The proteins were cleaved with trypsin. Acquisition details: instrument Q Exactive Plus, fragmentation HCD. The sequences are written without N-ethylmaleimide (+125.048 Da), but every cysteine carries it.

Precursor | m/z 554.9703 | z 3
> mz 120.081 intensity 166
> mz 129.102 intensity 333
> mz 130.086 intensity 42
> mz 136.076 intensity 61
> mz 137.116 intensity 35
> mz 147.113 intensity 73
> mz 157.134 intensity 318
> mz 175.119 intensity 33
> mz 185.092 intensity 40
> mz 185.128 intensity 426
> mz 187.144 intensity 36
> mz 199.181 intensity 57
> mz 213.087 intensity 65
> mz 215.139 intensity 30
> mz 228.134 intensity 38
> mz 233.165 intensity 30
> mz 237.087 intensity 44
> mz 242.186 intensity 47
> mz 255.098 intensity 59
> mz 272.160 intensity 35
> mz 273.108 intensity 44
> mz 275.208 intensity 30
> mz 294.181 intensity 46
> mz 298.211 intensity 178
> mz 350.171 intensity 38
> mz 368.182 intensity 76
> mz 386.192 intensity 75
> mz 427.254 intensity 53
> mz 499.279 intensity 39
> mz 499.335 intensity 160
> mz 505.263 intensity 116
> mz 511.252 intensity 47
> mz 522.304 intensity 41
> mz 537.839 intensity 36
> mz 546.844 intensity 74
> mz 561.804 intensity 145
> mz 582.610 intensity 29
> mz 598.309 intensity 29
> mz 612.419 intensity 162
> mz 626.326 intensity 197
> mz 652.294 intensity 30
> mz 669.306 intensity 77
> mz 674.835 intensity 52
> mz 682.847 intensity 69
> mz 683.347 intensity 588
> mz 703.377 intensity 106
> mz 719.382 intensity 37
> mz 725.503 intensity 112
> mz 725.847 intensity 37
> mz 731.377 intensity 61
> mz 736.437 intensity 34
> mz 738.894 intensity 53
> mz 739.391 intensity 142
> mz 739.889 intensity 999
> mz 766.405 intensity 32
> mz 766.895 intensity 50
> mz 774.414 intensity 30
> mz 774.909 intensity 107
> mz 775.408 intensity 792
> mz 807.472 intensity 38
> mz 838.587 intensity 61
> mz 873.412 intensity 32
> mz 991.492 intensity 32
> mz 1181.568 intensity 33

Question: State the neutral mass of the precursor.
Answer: 1661.889 Da, obtained as 3 × (m/z − 1.00728).

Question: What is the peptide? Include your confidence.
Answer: IALNEITAER(+10.01)DELR(+10.01) (almost certain)

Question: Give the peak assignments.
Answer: 427.254 is y3; 505.263 is y8++; 561.804 is y9++; 626.326 is y10++; 775.408 is y13++; 185.128 is b2; 298.211 is b3; 683.347 is b12++; 739.889 is b13++; 766.405 is y13-H2O++; 766.895 is y13-NH3++; 674.835 is b12-NH3++; 731.377 is b13-NH3++; 157.134 is a2; 187.144 is int. IT-CO; 215.139 is int. IT; 228.134 is int. LN